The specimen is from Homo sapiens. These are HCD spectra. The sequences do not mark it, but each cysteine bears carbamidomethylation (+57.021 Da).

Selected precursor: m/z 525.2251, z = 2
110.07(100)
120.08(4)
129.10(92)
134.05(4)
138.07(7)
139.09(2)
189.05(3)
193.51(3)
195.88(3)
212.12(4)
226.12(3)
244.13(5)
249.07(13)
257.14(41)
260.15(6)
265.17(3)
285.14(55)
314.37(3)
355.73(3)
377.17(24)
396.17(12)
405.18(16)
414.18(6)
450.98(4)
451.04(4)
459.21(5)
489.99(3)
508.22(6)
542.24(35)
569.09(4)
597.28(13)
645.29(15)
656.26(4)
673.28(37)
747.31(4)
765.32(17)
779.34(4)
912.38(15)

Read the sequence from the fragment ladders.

The precursor at m/z 525.2251, charge 2+, has a neutral mass of 1048.436 Da.

y series from the C-terminal end, starting value H2O + H+ (19.018):
y1 134.05: +115.03 = D
y2 249.07: +115.02 = D
y3 377.17: +128.10 = K
y4 508.22: +131.05 = M
y6 765.32: +257.10 = a gap that could be A + W, or C(+57.02) + P, or E + Q
y7 912.38: +147.06 = F
Mass difference, last y ion to MH+: 137.06 = H

The b series goes from the N-terminus, and its starting value is a proton (1.007):
b2 285.14: +284.13 = a gap that could be F + H
b3 414.18: +129.04 = E
b4 542.24: +128.06 = Q
b5 673.28: +131.04 = M
Whole peptide (MH+, less water) minus the last b ion: 358.15 = a gap, not read here

The matching peptide is HFEQMKDD; 1048.428 Da is its calculated mass.

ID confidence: 0.99
Ion assignments: immonium H = 110.07; b2 = 285.14; a2 = 257.14; b5 = 673.28; b4 = 542.24; y3 = 377.17; y6 = 765.32; internal-FEQ = 405.18; y7 = 912.38; a5 = 645.29; y2 = 249.07; b3-H2O = 396.17; y4 = 508.22; b3 = 414.18; internal-MK = 260.15; internal-KD = 244.13; b5-NH3 = 656.26; y1 = 134.05; y6-H2O = 747.31; immonium F = 120.08